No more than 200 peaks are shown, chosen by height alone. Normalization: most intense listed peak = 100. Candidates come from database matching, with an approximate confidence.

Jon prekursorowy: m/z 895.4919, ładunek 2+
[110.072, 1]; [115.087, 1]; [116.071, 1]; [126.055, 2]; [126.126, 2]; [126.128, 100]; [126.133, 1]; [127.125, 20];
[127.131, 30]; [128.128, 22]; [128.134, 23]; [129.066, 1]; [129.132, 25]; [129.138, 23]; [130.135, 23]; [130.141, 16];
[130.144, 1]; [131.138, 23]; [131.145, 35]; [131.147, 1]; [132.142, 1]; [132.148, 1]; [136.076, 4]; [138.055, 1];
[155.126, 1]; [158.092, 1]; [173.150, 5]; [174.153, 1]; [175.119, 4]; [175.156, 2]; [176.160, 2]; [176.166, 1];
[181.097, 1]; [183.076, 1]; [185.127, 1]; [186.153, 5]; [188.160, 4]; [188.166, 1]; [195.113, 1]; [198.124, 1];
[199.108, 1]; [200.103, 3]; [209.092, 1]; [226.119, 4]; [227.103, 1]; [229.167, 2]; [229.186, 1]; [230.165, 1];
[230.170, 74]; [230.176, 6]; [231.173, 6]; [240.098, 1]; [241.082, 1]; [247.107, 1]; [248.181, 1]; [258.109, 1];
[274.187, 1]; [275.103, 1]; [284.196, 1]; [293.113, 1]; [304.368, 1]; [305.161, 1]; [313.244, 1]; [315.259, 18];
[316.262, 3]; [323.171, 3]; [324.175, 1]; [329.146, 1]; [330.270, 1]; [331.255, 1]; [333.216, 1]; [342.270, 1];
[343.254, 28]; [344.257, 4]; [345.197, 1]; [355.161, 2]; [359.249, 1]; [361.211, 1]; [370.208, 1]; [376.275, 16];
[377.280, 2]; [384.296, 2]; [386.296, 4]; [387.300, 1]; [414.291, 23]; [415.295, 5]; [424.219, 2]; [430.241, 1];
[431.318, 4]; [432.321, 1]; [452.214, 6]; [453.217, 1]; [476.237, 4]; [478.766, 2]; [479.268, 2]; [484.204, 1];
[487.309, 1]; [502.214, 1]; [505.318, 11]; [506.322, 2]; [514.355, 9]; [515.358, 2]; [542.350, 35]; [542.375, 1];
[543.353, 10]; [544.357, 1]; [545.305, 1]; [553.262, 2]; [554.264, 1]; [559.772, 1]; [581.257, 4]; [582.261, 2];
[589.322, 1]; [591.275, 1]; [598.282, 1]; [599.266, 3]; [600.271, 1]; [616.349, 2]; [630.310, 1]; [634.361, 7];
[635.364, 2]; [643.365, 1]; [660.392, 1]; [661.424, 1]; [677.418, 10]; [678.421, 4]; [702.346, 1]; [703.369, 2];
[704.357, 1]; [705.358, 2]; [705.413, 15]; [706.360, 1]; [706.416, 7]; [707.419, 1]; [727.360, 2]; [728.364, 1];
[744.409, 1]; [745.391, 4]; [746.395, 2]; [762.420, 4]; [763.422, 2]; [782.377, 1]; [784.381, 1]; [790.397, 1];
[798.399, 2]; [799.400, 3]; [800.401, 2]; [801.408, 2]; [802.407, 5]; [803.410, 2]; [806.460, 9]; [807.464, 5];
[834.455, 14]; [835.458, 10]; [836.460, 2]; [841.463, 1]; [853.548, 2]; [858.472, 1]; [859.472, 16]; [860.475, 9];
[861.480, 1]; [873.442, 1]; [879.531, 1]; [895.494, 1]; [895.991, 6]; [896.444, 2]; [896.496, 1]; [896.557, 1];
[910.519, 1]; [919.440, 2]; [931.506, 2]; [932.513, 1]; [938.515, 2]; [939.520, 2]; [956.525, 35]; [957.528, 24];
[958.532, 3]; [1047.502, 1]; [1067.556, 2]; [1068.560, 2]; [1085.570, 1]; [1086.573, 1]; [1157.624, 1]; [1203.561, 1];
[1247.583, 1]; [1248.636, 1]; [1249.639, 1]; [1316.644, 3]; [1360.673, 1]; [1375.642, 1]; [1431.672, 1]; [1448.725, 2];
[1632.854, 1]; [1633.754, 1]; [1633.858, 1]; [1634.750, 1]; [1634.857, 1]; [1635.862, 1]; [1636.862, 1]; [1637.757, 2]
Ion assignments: 376.275 is y1 +K(+229.16), 505.318 is y2 +E, 634.361 is y3 +E, 762.420 is y4 +Q, 859.472 is y5 +P, 430.241 is y5^2, 956.525 is y6 +P, 478.766 is y6^2, 1085.570 is y7 +E, 1248.636 is y8 +Y, 343.254 is b1 +(+229.16)-L, 414.291 is b2 +A, 542.350 is b3 +Q, 705.413 is b4 +Y, 834.455 is b5 +E, 931.506 is b6 +P, 359.249 is y1-NH3, 487.309 is y2-H2O, 616.349 is y3-H2O, 744.409 is y4-H2O, 745.391 is y4-NH3, 841.463 is y5-H2O, 938.515 is y6-H2O, 1067.556 is y7-H2O, 315.259 is a1, 386.296 is a2, 514.355 is a3, 677.418 is a4, 806.460 is a5, 895.494 is precursor^2, 195.113 is internal PP, 198.124 is internal PQ-CO, 199.108 is internal EP-CO, 200.103 is internal AQ, 209.092 is internal EP-H2O, 226.119 is internal PQ, 227.103 is internal EP, 240.098 is internal QE-H2O, 258.109 is internal QE, 275.103 is internal YE-H2O, 293.113 is internal YE, 323.171 is internal PPQ, 355.161 is internal PQE, 452.214 is internal EPPQ, 484.204 is internal PQEE, 581.257 is internal PPQEE, 136.076 is imm. Y, 230.170 is cleaved tag, 126.126 is reporter ion, 126.128 is reporter ion, 126.133 is reporter ion, 127.125 is reporter ion, 127.131 is reporter ion, 128.128 is reporter ion, 128.134 is reporter ion, 129.132 is reporter ion, 129.138 is reporter ion, 130.135 is reporter ion, 130.141 is reporter ion, 130.144 is reporter ion, 131.138 is reporter ion, 131.145 is reporter ion, 131.147 is reporter ion, 132.142 is reporter ion iso1, 132.148 is reporter ion iso1, 231.173 is cleaved tag iso1, 316.262 is a1 iso1, 324.175 is internal PPQ iso1, 344.257 is b1 iso1, 377.280 is y1 iso1, 387.300 is a2 iso1, 415.295 is b2 iso1, 453.217 is internal EPPQ iso1, 479.268 is y6^2 iso1, 506.322 is y2 iso1, 515.358 is a3 iso1, 543.353 is b3 iso1, 544.357 is b3 iso2, 582.261 is internal PPQEE iso1, 635.364 is y3 iso1, 678.421 is a4 iso1, 706.416 is b4 iso1, 707.419 is b4 iso2, 746.395 is y4-NH3 iso1, 763.422 is y4 iso1, 807.464 is a5 iso1, 835.458 is b5 iso1, 836.460 is b5 iso2, 860.475 is y5 iso1, 861.480 is y5 iso2, 932.513 is b6 iso1, 939.520 is y6-H2O iso1, 957.528 is y6 iso1, 958.532 is y6 iso2, 1068.560 is y7-H2O iso1, 1086.573 is y7 iso1, 1249.639 is y8 iso1
Plausible peptides: {"(+229.16)-LAQYEPPQEEK(+229.16)": "99%"}
Modified residues: a TMT 6/10/11-plex tag on the N-terminus and a TMT 6/10/11-plex tag on K11 | Formula: C75[13C]8H130N16[15N]2O25 | Precursor error: +1.6 ppm | Explained intensity: 85% | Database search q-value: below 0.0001 | Organism: Homo sapiens | Neutral mass: 1788.969 Da | Residues the ladder does not order: none

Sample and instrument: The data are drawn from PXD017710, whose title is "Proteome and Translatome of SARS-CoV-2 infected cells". Sample origin: Homo sapiens. Sample conditions: run type: fraction series; material: cells; fraction: 2. enzyme=trypsin. Precursors were fragmented using HCD; instrument: Q Exactive HF.